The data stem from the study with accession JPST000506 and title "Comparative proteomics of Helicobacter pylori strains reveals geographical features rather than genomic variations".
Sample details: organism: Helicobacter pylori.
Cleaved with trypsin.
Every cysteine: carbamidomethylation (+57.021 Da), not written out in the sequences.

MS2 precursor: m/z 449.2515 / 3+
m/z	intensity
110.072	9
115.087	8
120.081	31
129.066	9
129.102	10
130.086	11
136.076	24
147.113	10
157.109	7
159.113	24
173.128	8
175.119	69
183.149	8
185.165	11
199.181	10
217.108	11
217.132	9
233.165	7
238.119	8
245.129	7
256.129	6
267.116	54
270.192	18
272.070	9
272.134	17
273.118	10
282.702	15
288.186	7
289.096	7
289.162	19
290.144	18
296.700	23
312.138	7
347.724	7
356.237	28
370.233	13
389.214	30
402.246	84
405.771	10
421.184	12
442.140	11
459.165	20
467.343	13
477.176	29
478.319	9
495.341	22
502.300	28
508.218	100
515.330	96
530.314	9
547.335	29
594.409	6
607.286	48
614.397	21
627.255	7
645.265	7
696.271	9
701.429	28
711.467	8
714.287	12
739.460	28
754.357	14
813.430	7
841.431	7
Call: KRPIPFVSMDR - uncertain, 50%; alternatively KRPLPFVSMDR - uncertain, 50%
These differ only by I and L, which have the same mass.
Fragment matches for the first candidate: imm F 120.081, y1-H2O 157.109, y1 175.119, y2-H2O 272.134, y2-NH3 273.118, b5-NH3 2+ 288.186, y2 290.144, b5 2+ 296.700, b6 2+ 370.233, y3 421.184, a4 467.343, b4 495.341, y4 508.218, y5 607.286, a6 711.467, b6 739.460, y6 754.357